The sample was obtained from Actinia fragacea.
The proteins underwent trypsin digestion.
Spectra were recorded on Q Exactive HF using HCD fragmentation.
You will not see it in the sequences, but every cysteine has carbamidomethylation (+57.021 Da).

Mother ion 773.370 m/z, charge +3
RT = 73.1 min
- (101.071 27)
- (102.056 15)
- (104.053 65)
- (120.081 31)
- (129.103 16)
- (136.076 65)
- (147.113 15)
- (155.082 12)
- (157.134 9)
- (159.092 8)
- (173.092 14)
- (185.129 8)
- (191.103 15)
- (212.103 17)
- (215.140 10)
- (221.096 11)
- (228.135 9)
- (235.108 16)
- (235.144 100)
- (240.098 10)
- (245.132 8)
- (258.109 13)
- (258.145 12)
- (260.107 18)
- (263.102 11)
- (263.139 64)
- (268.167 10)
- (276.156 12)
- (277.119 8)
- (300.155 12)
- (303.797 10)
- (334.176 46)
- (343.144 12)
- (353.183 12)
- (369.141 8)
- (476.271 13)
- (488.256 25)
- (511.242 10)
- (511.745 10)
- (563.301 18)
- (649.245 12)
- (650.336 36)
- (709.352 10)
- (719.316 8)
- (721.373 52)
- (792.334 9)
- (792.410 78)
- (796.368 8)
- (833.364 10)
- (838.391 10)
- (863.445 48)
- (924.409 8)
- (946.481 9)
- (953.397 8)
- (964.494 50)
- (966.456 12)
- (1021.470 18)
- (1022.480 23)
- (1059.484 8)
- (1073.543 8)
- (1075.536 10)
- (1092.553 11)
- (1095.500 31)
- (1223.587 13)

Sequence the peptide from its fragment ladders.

The uncharged mass of the precursor at m/z 773.370 (3+) is 2317.088 Da.

In the y series, reading runs from the C-terminus and begins at water plus a proton (19.018):
y1 147.113: +128.095 = K
y2 276.156: +129.043 = E
y4 476.271: +200.115 = possibly L/I + S, or T + V (order not shown)
y5 563.301: +87.030 = S
y6 650.336: +87.035 = S
y7 721.373: +71.037 = A
y8 792.410: +71.037 = A
y9 863.445: +71.035 = A
y10 964.494: +101.049 = T
y11 1092.553: +128.059 = Q
y12 1223.587: +131.034 = M
The last y ion falls 1094.51 short of MH+, which corresponds to a stretch that the mass alone does not identify

b ladder (N-terminus first), start = proton (1.007):
b2 263.139: +262.132 = possibly V + Y (order not shown)
b3 334.176: +71.037 = A
b ion 709.352: +375.176 = a stretch that the mass alone does not identify
b ion 838.391: +129.039 = E
b ion 966.456: +128.065 = Q
b ion 1095.500: +129.044 = E

What the steps support is [gap 262.132]A[gap 375.176]EQEMQTAAASS[gap 200.115]EK; they leave the rest open.

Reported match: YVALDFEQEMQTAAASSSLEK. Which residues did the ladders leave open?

262.132 = YV (calculated 262.132)
375.176 = LDF (calculated 375.179)
200.115 = SL (calculated 200.116)
Peptide mass: 2317.078 Da (calculated).

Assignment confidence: near certain, 99%
Peak identities:
- y1, 147.113
- y2, 276.156
- y4, 476.271
- y5, 563.301
- y6, 650.336
- y7, 721.373
- y8, 792.410
- y9, 863.445
- y10, 964.494
- y11, 1092.553
- y12, 1223.587
- b2, 263.139
- b3, 334.176
- b6, 709.352
- b7, 838.391
- b8, 966.456
- b9, 1095.500
- y1-H2O, 129.103
- y2-H2O, 258.145
- y10-H2O, 946.481
- y11-NH3, 1075.536
- y15-H2O^2+, 796.368
- b2-H2O, 245.132
- a2, 235.144
- internal TA-H2O, 155.082
- internal AL-CO, 157.134
- internal TA, 173.092
- internal AL, 185.129
- internal DF-CO, 235.108
- internal EQ-H2O, 240.098
- internal EQ, 258.109
- internal MQ, 260.107
- internal DF, 263.102
- internal FE, 277.119
- internal ALD, 300.155
- imm(Q), 101.071
- imm(E), 102.056
- imm(M), 104.053
- imm(F), 120.081
- imm(Y), 136.076